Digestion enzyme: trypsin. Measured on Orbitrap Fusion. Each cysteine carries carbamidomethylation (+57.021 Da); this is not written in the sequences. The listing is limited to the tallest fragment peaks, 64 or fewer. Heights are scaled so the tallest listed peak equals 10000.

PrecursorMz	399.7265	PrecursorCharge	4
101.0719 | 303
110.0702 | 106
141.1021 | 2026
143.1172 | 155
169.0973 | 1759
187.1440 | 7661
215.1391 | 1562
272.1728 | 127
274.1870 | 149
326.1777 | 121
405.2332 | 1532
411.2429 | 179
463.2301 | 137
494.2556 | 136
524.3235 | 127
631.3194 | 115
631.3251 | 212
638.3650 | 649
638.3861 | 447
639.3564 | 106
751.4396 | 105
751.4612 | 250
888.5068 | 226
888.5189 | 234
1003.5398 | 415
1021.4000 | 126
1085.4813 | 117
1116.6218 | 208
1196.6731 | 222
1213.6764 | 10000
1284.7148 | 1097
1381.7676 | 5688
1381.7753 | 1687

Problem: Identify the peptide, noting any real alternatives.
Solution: TLPAPLDHINLHVR, confident

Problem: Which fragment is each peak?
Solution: {"y10": 1213.6764, "a2": 187.1440, "y12": 1381.7676, "int PA-CO": 141.1021, "int PA": 169.0973, "b2": 215.1391, "y10³⁺": 405.2332, "y11": 1284.7148, "y5": 638.3650, "y8": 1003.5398, "y6": 751.4612, "y7": 888.5189, "y10-NH3": 1196.6731, "y9": 1116.6218, "y3": 411.2429, "y2": 274.1870, "int PLDH": 463.2301, "y4": 524.3235, "int PAPLDH": 631.3194, "H immonium": 110.0702}

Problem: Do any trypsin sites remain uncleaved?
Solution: Zero missed sites.